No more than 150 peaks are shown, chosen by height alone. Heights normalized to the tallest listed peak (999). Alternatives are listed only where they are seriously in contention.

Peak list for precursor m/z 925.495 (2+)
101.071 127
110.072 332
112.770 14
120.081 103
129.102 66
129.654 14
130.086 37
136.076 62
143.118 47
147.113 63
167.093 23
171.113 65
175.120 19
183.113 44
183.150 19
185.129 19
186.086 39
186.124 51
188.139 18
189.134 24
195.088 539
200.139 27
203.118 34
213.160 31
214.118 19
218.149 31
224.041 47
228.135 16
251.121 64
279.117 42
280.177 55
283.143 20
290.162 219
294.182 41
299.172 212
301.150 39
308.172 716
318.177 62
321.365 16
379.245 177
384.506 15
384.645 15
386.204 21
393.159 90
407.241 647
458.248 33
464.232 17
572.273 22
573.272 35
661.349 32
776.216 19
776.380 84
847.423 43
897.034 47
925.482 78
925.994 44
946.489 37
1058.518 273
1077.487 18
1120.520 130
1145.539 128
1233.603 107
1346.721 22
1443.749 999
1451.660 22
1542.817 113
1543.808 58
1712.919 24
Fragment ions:
110.072  immonium H
143.118  internal-GI-CO
167.093  a2
171.113  internal-GI
175.120  y1
195.088  b2
213.160  internal-IV
280.177  a3
290.162  b3-H2O
301.150  y2-NH3
308.172  b3
318.177  y2
379.245  a4
407.241  b4
661.349  y5
847.423  y7
946.489  y8
1120.520  y9
1233.603  y10
1346.721  y11
1443.749  y12
1542.817  y13
1543.808  y13 isotope
1712.919  y15
Plausible peptides:
1) HGIVPIIC[+71.0371]VGETLEE[+14.0157]R - outside chance

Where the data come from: The origin of the sample is Bacillus subtilis subsp. subtilis str. 168. Recorded for this sample: strain: 168. The protease used was trypsin. What were the spectra measured on? Q Exactive.